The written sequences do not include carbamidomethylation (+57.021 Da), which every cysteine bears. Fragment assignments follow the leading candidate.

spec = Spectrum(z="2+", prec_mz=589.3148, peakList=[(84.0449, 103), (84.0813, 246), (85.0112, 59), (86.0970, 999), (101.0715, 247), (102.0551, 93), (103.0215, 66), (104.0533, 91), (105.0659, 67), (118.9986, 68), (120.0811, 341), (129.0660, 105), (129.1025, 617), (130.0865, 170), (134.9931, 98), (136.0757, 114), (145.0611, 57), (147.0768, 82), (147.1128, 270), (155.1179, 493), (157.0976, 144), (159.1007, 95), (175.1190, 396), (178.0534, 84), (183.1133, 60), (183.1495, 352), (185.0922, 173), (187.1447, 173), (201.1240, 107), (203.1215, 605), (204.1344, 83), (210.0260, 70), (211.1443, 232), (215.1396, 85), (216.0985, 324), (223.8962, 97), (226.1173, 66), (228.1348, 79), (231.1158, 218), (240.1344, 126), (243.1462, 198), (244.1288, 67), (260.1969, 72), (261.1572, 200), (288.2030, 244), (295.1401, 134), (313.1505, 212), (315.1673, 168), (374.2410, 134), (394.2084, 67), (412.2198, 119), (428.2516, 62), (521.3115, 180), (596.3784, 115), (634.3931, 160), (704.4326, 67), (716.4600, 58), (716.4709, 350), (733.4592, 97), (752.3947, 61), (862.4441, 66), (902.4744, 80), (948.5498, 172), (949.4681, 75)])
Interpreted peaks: 175.1190 -> y1 +R | 288.2030 -> y2 +I | 315.1673 -> b3 +KAD | 428.2516 -> b4 +I | 183.1133 -> b2-NH3 | 84.0449 -> Imm-E-H2O | 84.0813 -> Imm-K-NH3 | 86.0970 -> Imm-L/I | 102.0551 -> Imm-E | 120.0811 -> Imm-F
Possible peptides:
1. KADIFEDAIR: fairly confident
Cleavages seen: 4 of 9 | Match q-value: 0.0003 | Source protein: Transmembrane 9 superfamily member (CHLRE_14g611850v5, A8JAK4) | Protein's organism: Chlamydomonas reinhardtii | Observed mass: 1176.615 Da

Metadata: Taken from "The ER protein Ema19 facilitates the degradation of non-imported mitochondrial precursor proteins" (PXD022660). The study covers Chlamydomonas reinhardtii and Saccharomyces cerevisiae. Experimental condition: material: cell lysate; medium: full medium with 2% glucose; extract: GFP-Trap co-immunoprecipitation, on-bead tryptic digest. Digested with trypsin. Mass spectrometer: Q Exactive HF. Multiply charged fragments may be listed at their singly charged m/z, since the data were charge-deconvoluted.